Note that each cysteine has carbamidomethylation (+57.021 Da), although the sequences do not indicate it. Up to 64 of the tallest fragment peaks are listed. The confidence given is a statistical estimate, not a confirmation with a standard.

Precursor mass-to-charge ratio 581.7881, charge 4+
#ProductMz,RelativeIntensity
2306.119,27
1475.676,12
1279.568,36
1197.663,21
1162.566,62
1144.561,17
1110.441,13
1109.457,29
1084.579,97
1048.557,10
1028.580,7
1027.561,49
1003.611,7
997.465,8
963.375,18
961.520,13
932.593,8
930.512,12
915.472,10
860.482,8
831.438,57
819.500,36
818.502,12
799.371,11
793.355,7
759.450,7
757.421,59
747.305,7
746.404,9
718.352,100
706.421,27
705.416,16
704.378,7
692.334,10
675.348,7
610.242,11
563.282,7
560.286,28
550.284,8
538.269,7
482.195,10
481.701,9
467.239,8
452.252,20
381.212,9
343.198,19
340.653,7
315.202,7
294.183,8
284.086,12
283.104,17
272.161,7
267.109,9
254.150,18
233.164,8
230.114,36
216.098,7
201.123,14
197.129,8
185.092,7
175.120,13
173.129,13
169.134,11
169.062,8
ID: QGDPTEHTNFLGPVIHEASFK (prob. 99%)
Modifications: none
Elemental formula: C104H154N28O33
Calculated mass: 2323.1233 Da
Precursor error: -0.0 ppm
Matched intensity: 57%
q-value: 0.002
Measured neutral mass: 2323.123 Da
Peak assignments: {"718.352": "y6", "1084.579": "y10", "1162.566": "parent^2", "831.438": "y7", "1027.561": "y9", "1279.568": "b12-H2O", "1109.457": "b10-H2O", "1197.663": "y11", "452.252": "y4", "963.375": "b9-NH3", "254.150": "internal GPV", "283.104": "b3-H2O", "1110.441": "b10-NH3", "284.086": "b3-NH3", "930.512": "y8", "169.134": "internal PV-CO", "610.242": "b6-H2O", "482.195": "b5-NH3", "381.212": "y3", "481.701": "b9-H2O^2", "267.109": "internal EH", "197.129": "internal PV", "294.183": "y2", "169.062": "b2-NH3", "216.098": "internal TN", "675.348": "y18^3", "747.305": "b7-H2O", "563.282": "y5-H2O"}

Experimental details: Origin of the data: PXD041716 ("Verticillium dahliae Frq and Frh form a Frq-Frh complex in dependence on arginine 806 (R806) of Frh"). The analysed material came from Verticillium dahliae JR2. Sample conditions: strain: JR2; material: mycelium; medium: simulated xylem medium; time: 2 days; extract: GFP pull-down eluate. The proteins underwent trypsin digestion. What were the spectra measured on? Q Exactive HF. The peak lists were processed by MaxQuant, which moves fragments of known charge to their 1+ m/z.